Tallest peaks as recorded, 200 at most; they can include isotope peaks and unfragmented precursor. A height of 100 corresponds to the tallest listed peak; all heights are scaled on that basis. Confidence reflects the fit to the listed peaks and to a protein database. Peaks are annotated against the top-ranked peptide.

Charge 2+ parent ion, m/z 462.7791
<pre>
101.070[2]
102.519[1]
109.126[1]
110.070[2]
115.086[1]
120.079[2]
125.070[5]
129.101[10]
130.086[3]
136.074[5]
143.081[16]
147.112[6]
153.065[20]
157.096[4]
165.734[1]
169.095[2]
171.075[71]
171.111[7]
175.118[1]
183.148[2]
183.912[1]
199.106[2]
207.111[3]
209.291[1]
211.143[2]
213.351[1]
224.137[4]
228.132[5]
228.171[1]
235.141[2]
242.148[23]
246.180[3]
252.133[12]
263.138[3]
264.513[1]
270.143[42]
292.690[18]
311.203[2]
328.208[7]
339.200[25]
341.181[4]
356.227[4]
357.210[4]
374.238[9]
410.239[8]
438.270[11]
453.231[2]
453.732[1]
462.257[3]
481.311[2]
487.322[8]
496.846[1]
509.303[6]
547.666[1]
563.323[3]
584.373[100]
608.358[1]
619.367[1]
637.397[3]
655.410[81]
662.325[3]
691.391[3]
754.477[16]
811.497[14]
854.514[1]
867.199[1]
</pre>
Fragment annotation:
147.112,y1
246.180,y2
374.238,y3
487.322,y4
584.373,y5
292.690,y5++
655.410,y6
328.208,y6++
754.477,y7
811.497,y8
171.075,b2
270.143,b3
341.181,b4
129.101,y1-H2O
130.086,y1-NH3
228.171,y2-H2O
356.227,y3-H2O
357.210,y3-NH3
153.065,b2-H2O
252.133,b3-H2O
143.081,a2
242.148,a3
157.096,int(GV)
169.095,int(AP)
171.111,int(VA)
183.148,int(PL-CO)
211.143,int(PL)
228.132,int(QV)
339.200,int(PLQ)
410.239,int(APLQ)
438.270,int(PLQV)
101.070,imm. Q
Top candidate: [Acetyl]-AGVAPLQVK (prob. 99%)
Mods: acetylation on the N-terminus | Elemental formula: C42H73N11O12 | Error: -0.4 ppm | Explained intensity: 88% | Backbone bonds with an ion: 8 of 8 | From protein: Filamin-A (FLNA, P21333) | Protein positions: 1478-1486 | Species: Homo sapiens | Neutral mass: 923.544 Da | Residues the ladder does not order: none

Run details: The analysed material came from Homo sapiens. Proteolysis was carried out with trypsin. Fragment ions were generated by HCD.